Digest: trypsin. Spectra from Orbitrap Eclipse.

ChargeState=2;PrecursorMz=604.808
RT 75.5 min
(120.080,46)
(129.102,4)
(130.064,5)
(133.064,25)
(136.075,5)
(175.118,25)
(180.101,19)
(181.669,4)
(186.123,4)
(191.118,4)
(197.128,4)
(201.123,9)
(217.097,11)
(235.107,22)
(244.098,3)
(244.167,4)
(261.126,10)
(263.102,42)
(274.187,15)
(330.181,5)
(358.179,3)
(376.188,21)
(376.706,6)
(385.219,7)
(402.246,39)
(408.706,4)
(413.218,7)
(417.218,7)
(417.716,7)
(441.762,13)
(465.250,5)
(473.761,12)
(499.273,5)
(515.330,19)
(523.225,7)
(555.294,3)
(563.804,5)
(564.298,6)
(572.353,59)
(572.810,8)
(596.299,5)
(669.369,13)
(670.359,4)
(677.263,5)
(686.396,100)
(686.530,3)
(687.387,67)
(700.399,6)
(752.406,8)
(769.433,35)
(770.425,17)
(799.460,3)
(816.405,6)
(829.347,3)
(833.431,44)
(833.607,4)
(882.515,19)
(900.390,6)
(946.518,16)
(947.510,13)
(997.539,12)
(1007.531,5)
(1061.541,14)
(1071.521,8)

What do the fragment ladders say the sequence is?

The neutral mass of the precursor (m/z 604.808, 2+) is 1207.601 Da.

y series, C-terminal residue first, counted from water plus a proton (19.018):
y1 175.118: +156.100 = R
y2 274.187: +99.069 = V
y3 402.246: +128.059 = Q
y4 515.330: +113.084 = L/I
y5 572.353: +57.023 = G
y6 686.396: +114.043 = N
y7 833.431: +147.035 = M(+15.99)
y8 946.518: +113.087 = L/I
y9 1061.541: +115.023 = D
Whole peptide (MH+) minus the last y ion: 147.07 = F

b series, read from the N-terminus, beginning at a proton (1.007):
b2 263.102: +262.095 = possibly D + F, or M + M
b3 376.188: +113.086 = L/I
b4 523.225: +147.037 = M(+15.99)

The assignment is FDLM[Oxidation]NGIQVR, and calculation gives its mass as 1207.602 Da. The mass differences alone cannot distinguish L from I.

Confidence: 99%
What each peak is: 120.080 (immonium F) | 175.118 (y1) | 235.107 (a2) | 261.126 (internal-LM[Oxidation]) | 263.102 (b2) | 274.187 (y2) | 358.179 (b3-H2O) | 376.188 (b3) | 385.219 (y3-NH3) | 402.246 (y3) | 408.706 (y7-NH3++) | 413.218 (internal-NGIQ) | 417.218 (y7++) | 417.716 (y7++ isotope) | 441.762 (y8-CH4SO++) | 465.250 (y8-NH3++) | 473.761 (y8++) | 515.330 (y4) | 523.225 (b4) | 572.353 (y5) | 572.810 (parent-CH4SO++) | 596.299 (parent-NH3++) | 669.369 (y6-NH3) | 677.263 (b6-NH3) | 686.396 (y6) | 769.433 (y7-CH4SO) | 816.405 (y7-NH3) | 833.431 (y7) | 882.515 (y8-CH4SO) | 946.518 (y8) | 997.539 (y9-CH4SO) | 1061.541 (y9)